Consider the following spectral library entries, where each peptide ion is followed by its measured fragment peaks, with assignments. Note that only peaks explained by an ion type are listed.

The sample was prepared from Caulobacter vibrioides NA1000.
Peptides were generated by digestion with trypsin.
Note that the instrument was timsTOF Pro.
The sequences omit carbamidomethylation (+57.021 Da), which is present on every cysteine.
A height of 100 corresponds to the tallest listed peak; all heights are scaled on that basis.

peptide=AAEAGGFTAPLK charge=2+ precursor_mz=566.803
1) (254.111, 2) "b(3)-H2O+"
2) (272.122, 17) "b(3)+"
3) (333.156, 3) "internal AGGF"
4) (339.238, 3) "y(3)-H2O+"
5) (343.160, 6) "b(4)+"
6) (357.249, 37) "y(3)+"
7) (358.211, 2) "y(7)-H2O++"
8) (400.185, 2) "b(5)+"
9) (428.287, 14) "y(4)+"
10) (495.761, 2) "y(10)++"
11) (529.334, 30) "y(5)+"
12) (531.287, 2) "y(11)++"
13) (604.277, 2) "b(7)+"
14) (676.399, 12) "y(6)+"
15) (705.327, 2) "b(8)+"
16) (733.424, 36) "y(7)+"
17) (758.349, 4) "b(9)-H2O+"
18) (790.445, 100) "y(8)+"
19) (861.480, 83) "y(9)+"
20) (972.510, 6) "y(10)-H2O+"
21) (990.524, 31) "y(10)+"
Est. probability: 0.99